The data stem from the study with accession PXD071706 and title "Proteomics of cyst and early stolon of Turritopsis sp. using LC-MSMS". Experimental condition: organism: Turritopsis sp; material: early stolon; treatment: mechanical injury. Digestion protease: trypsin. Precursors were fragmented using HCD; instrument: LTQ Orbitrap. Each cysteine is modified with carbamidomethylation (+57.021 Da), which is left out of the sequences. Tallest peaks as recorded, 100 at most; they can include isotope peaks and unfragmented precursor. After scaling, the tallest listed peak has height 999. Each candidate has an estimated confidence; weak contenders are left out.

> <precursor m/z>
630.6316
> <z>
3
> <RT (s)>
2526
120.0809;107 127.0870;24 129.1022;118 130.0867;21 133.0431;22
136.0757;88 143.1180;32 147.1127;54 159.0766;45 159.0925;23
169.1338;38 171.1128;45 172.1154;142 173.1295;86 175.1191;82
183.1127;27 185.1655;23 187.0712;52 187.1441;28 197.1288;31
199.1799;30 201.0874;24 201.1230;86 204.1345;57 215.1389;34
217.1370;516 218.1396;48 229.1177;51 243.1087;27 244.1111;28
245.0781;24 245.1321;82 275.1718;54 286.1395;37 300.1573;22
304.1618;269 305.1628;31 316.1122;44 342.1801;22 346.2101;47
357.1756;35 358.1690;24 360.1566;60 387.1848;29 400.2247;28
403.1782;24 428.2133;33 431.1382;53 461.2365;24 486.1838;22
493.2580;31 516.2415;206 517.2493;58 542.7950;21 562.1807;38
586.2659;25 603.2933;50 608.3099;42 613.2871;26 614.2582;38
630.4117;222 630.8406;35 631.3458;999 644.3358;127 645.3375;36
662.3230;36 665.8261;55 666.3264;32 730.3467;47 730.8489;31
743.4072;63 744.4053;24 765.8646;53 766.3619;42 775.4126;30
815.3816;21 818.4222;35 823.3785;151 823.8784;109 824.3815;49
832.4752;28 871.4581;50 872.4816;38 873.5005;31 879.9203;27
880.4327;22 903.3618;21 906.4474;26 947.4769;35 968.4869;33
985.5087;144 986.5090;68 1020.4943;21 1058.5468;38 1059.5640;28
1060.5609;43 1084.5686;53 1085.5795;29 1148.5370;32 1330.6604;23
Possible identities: {"MLDAEDMVNQVKPDER": 0.99}
PTMs: none | Chemical formula: C77H128N22O29S2 | Theoretical neutral mass: 1888.8659 Da | Error: +3.7 ppm | Matched intensity: 48%
Labelled peaks: 159.0766 [internal-DA-CO], 175.1191 [y1], 187.0712 [internal-DA], 201.0874 [internal-AE], 201.1230 [internal-LD-CO], 217.1370 [a2], 218.1396 [a2 13C], 229.1177 [internal-LD], 243.1087 [internal-NQ], 245.0781 [internal-ED], 245.1321 [b2], 300.1573 [internal-LDA], 304.1618 [y2], 305.1628 [y2 13C], 316.1122 [internal-DAE], 342.1801 [internal-VNQ], 360.1566 [b3], 431.1382 [internal-DAED], 493.2580 [y8²⁺], 516.2415 [y4], 517.2493 [y4 13C], 542.7950 [y9²⁺], 608.3099 [y10²⁺], 644.3358 [y5], 645.3375 [y5 13C], 665.8261 [y11²⁺], 666.3264 [y11²⁺ 13C], 730.3467 [y12²⁺], 730.8489 [y12²⁺ 13C], 743.4072 [y6], 744.4053 [y6 13C], 765.8646 [y13²⁺], 766.3619 [y13²⁺ 13C], 823.3785 [y14²⁺], 823.8784 [y14²⁺ 13C], 824.3815 [y14²⁺ 13C2], 871.4581 [y7], 879.9203 [y15²⁺], 968.4869 [y8-NH3], 985.5087 [y8], 986.5090 [y8 13C], 1084.5686 [y9], 1085.5795 [y9 13C]